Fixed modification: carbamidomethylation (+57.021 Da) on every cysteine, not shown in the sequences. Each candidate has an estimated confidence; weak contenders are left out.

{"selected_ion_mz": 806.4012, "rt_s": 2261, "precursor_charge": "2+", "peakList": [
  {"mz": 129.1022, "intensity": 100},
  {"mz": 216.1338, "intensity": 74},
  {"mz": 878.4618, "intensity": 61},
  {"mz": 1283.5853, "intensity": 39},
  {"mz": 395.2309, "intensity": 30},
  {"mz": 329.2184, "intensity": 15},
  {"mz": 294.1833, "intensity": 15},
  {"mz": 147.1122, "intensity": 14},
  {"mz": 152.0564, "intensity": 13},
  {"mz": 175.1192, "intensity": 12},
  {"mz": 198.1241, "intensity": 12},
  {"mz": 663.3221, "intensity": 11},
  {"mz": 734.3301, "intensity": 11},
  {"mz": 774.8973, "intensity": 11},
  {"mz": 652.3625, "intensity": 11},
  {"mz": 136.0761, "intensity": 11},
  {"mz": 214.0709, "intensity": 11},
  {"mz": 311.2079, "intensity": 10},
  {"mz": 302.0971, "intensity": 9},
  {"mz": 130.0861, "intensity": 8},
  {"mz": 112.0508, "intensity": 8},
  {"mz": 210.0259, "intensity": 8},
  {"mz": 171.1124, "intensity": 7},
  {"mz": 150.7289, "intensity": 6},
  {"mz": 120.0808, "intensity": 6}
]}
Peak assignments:
ion	m/z
y1 +K	147.1122
y2 +F	294.1833
y3 +T	395.2309
y6 +TGV	652.3625
y8 +PE	878.4618
y11 +EM(ox)E	1283.5853
b2 +SK	216.1338
b3 +I	329.2184
b6 +EM(ox)E	734.3301
y1-H2O	129.1022
y1-NH3	130.0861
b2-H2O	198.1241
b3-H2O	311.2079
F immonium	120.0808
Sequence: SKIEM(ox)EPETGVTFK (confidence 0.99)
Molecular formula: C70H114N16O25S; Calculated monoisotopic mass: 1610.7862 Da; Precursor mass error: +1.0 ppm; Matched intensity: 79%; Observed mass: 1610.788 Da

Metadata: The sample material stems from Phaeocystis antarctica. Proteins were proteolysed with trypsin. The measurements were made on Q Exactive.